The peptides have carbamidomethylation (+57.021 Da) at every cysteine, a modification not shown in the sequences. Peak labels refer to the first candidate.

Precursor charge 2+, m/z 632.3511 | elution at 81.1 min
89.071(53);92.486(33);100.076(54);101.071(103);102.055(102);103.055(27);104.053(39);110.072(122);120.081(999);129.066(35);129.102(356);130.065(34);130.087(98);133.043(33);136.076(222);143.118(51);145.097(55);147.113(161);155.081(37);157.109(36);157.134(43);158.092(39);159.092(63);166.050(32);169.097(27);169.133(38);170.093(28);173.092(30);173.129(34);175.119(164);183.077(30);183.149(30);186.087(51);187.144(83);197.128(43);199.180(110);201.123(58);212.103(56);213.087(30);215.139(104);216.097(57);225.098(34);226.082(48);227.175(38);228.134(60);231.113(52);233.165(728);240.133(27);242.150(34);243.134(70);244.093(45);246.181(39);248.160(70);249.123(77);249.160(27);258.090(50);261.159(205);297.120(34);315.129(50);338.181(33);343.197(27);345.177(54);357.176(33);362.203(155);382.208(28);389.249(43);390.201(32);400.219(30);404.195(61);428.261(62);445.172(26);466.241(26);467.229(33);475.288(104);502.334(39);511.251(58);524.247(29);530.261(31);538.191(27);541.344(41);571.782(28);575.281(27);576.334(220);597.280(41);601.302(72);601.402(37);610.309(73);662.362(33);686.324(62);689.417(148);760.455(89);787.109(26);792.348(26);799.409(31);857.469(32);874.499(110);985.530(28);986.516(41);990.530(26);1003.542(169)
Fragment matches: 147.113 = y(1) +K | 248.160 = y(2) +T | 362.203 = y(3) +N | 475.288 = y(4) +I | 576.334 = y(5) +T | 689.417 = y(6) +L | 760.455 = y(7) +A | 874.499 = y(8) +N | 1003.542 = y(9) +E | 261.159 = b(2) +FL | 390.201 = b(3) +E | 575.281 = b(5) +NA | 129.102 = y(1)-H2O | 130.087 = y(1)-NH3 | 345.177 = y(3)-NH3 | 857.469 = y(8)-NH3 | 985.530 = y(9)-H2O | 986.516 = y(9)-NH3 | 233.165 = a(2) | 158.092 = int. NA-CO | 186.087 = int. NA | 187.144 = int. LT-CO | 197.128 = int. LT-H2O | 215.139 = int. LT | 216.097 = int. NT | 226.082 = int. EN-H2O | 228.134 = int. IN | 243.134 = int. LE | 244.093 = int. EN | 297.120 = int. ENA-H2O | 315.129 = int. ENA | 357.176 = int. LEN | 400.219 = int. NALT | 102.055 = imm. E | 120.081 = imm. F
Proposed peptide: FLENALTINTK [very strong]
Modified residues: none
Molecular formula: C57H94N14O18
Error: +0.5 ppm
Bond coverage: 9 of 10
From protein: Clustered mitochondria protein homolog (cluha, A0A8C4E7M5)
Observed mass: 1262.688 Da
Order not shown by the fragments: F1-L2

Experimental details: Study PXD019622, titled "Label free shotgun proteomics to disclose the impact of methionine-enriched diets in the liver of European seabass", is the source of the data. Species sampled: Dicentrarchus labrax. The sample: material: liver; time: 85 days of feeding. The enzyme used for digestion was trypsin. Acquisition was done on Q Exactive.